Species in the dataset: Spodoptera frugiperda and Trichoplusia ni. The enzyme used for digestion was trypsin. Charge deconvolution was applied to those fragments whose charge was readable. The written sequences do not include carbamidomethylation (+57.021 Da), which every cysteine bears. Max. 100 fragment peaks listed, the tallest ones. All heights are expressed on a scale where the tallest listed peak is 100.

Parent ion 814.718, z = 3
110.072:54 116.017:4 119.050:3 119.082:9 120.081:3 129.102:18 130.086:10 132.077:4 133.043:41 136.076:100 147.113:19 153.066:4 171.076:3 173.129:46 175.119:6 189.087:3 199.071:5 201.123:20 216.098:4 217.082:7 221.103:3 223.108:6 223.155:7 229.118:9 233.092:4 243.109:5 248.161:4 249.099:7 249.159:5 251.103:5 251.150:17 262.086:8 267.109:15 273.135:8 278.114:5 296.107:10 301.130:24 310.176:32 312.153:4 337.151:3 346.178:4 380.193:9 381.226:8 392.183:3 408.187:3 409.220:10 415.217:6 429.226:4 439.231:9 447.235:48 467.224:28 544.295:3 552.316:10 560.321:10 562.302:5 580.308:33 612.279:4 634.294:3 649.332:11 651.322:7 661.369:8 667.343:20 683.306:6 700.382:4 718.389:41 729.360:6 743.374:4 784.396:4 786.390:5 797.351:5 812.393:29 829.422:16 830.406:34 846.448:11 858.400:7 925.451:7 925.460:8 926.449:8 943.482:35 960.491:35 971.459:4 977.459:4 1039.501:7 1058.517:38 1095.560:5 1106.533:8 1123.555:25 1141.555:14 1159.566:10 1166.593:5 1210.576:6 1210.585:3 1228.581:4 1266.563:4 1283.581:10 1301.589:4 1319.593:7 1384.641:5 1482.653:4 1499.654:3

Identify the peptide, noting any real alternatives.
TVEHLSYLDTCYNQGTIHYK (confidence 99%)

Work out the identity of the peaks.
147.113 [y1+]; 310.176 [y2+]; 447.235 [y3+]; 560.321 [y4+]; 661.369 [y5+]; 718.389 [y6+]; 846.448 [y7+]; 960.491 [y8+]; 1123.555 [y9+]; 1283.581 [y10+]; 1384.641 [y11+]; 1499.654 [y12+]; 201.123 [b2+]; 467.224 [b4+]; 580.308 [b5+]; 667.343 [b6+]; 830.406 [b7+]; 943.482 [b8+]; 1058.517 [b9+]; 1159.566 [b10+]; 1319.593 [b11+]; 1482.653 [b12+]; 129.102 [y1-H2O+]; 130.086 [y1-NH3+]; 429.226 [y3-H2O+]; 700.382 [y6-H2O+]; 829.422 [y7-NH3+]; 415.217 [y7-NH3++]; 1106.533 [y9-NH3+]; 1266.563 [y10-NH3+]; 312.153 [b3-H2O+]; 562.302 [b5-H2O+]; 649.332 [b6-H2O+]; 812.393 [b7-H2O+]; 1141.555 [b10-H2O+]; 1301.589 [b11-H2O+]; 173.129 [a2+]; 439.231 [a4+]; 552.316 [a5+]; 189.087 [int(DT-CO)]; 199.071 [int(DT-H2O)]; 217.082 [int(DT)]; 223.108 [int(SY-CO)]; 223.155 [int(HL-CO)]; 229.118 [int(VE)]; 233.092 [int(SY-H2O)]; 243.109 [int(NQ)]; 249.099 [int(EH-H2O)]; 251.103 [int(SY)]; 251.150 [int(HL)]; 262.086 [int(TC)]; 267.109 [int(EH)]; 273.135 [int(HY-CO)]; 278.114 [int(YN)]; 301.130 [int(HY)]; 380.193 [int(EHL)]; 392.183 [int(YLD)]; 409.220 [int(GTIH)]; 110.072 [H immonium]; 133.043 [C(cam) immonium]; 136.076 [Y immonium]

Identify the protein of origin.
SFRICE_023364 (SFRICE_023364, A0A2H1WSQ3, Spodoptera frugiperda), residues 108 to 127; the same sequence is also encoded elsewhere (other genes: 1).

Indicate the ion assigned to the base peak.
Assignment for m/z 136.076: Y immonium, i.e. the immonium ion of tyrosine.

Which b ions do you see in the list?
b2, b4, b5, b6, b7, b8, b9, b10, b11 and b12.